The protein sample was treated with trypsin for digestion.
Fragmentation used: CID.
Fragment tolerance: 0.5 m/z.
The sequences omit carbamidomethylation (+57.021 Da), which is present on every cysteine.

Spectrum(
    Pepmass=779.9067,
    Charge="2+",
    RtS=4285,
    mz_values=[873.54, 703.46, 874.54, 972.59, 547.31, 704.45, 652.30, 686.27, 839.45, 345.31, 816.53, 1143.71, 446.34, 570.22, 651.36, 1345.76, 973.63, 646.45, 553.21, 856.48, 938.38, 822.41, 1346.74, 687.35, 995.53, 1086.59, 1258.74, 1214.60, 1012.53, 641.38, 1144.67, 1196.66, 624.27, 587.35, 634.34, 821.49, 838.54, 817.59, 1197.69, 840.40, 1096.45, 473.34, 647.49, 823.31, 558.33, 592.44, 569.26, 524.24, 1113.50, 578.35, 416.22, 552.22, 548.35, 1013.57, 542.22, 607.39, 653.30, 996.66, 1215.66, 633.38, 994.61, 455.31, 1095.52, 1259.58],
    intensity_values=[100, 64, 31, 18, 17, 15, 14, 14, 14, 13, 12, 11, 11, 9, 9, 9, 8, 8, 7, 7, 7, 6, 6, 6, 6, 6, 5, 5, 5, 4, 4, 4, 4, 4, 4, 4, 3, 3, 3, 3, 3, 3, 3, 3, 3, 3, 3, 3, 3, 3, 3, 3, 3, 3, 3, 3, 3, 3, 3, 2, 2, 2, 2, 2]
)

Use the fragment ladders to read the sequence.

Precursor at m/z 779.9067 and 2+, hence neutral mass 1557.799 Da.

y series | from C-terminus | start H2O + H+ (19.018):
y ion 345.31: +326.29 = tentatively Y + Y
y ion 446.34: +101.03 = T
y ion 547.31: +100.97 = T
y ion 646.45: +99.14 = V
y ion 703.46: +57.01 = G
y ion 816.53: +113.07 = L/I
y ion 873.54: +57.01 = G
y ion 972.59: +99.05 = V
y ion 1086.59: +114.00 = N
y ion 1143.71: +57.12 = G
y ion 1258.74: +115.03 = D
y ion 1345.76: +87.02 = S
From the final y ion to the full peptide (MH+): 213.05 = a mass that would fit G + R, or N + V

b ions: N-terminus first, starting mass one proton (1.007):
b ion 416.22: +415.21 = a gap of unknown composition
b ion 473.34: +57.12 = G
b ion 587.35: +114.01 = N
b ion 686.27: +98.92 = V
b ion 856.48: +170.21 = a mass that would fit A + V, or G + L/I
b ion 1012.53: +156.05 = a mass that would fit R, or G + V
b ion 1113.50: +100.97 = T
b ion 1214.60: +101.10 = T
Taking water and the last b ion from MH+ leaves 326.20 = tentatively Y + Y

That gives <gap 213.05>SDGNVGLGVTT<gap 326.29>; these steps do not settle the rest. I and L are not distinguished.

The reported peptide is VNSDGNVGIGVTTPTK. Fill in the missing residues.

213.05 = VN (calculated 213.111)
326.29 = PTK (calculated 326.195)
Calculated mass 1557.800 Da; observed 1557.799 Da.

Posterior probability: 0.99
Explained peaks: 345.31 [y3] | 416.22 [b4] | 446.34 [y4] | 455.31 [b5-H2O] | 473.34 [b5] | 547.31 [y5] | 548.35 [y5 iso1] | 569.26 [b6-H2O] | 570.22 [b6-NH3] | 587.35 [b6] | 646.45 [y6] | 647.49 [y6 iso1] | 686.27 [b7] | 687.35 [b7 iso1] | 703.46 [y7] | 704.45 [y7 iso1] | 816.53 [y8] | 817.59 [y8 iso1] | 838.54 [b9-H2O] | 839.45 [b9-NH3] | 840.40 [b9-NH3 iso1] | 856.48 [b9] | 873.54 [y9] | 874.54 [y9 iso1] | 972.59 [y10] | 973.63 [y10 iso1] | 994.61 [b11-H2O] | 995.53 [b11-NH3] | 996.66 [b11-NH3 iso1] | 1012.53 [b11] | 1013.57 [b11 iso1] | 1086.59 [y11] | 1095.52 [b12-H2O] | 1113.50 [b12] | 1143.71 [y12] | 1144.67 [y12 iso1] | 1196.66 [b13-H2O] | 1214.60 [b13] | 1215.66 [b13 iso1] | 1258.74 [y13] | 1259.58 [y13 iso1] | 1345.76 [y14] | 1346.74 [y14 iso1]